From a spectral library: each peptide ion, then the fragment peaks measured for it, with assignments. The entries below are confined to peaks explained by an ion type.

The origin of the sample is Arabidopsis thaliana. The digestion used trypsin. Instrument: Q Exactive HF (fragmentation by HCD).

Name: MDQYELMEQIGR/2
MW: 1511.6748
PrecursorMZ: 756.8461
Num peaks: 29
101.071 57 imm. Q
104.053 28 imm. M
136.076 26 imm. Y
175.119 32 y1
215.139 6 internal-EL-CO
219.080 9 a2
232.140 57 y2
243.134 25 internal-EL
244.093 33 internal-DQ
247.074 33 b2
265.116 5 internal-YE-CO
293.112 12 internal-YE
345.223 24 y3
347.137 6 a3
375.132 75 b3
406.193 10 internal-YEL
407.153 11 internal-DQY
421.170 8 internal-QYE
473.284 35 y4
536.196 7 internal-DQYE
538.193 9 b4
602.325 73 y5
624.802 8 y10-H2O^2
733.365 92 y6
780.321 9 b6
846.450 100 y7
975.494 99 y8
1138.553 77 y9
1249.597 11 y10-NH3
P(correct): 0.99

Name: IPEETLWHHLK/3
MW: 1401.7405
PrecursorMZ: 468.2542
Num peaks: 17
102.055 17 imm. E
110.071 54 imm. H
129.102 78 y1-H2O
130.086 20 y1-NH3
147.113 29 y1
159.092 54 imm. W
260.196 29 y2
356.147 49 internal-PEE
397.255 45 y3
430.559 96 y10^3
457.192 17 internal-PEET
534.313 80 y4
587.801 14 y9-H2O^2
645.333 100 y10^2
720.391 50 y5
833.477 21 y6
934.525 14 y7
P(correct): 0.99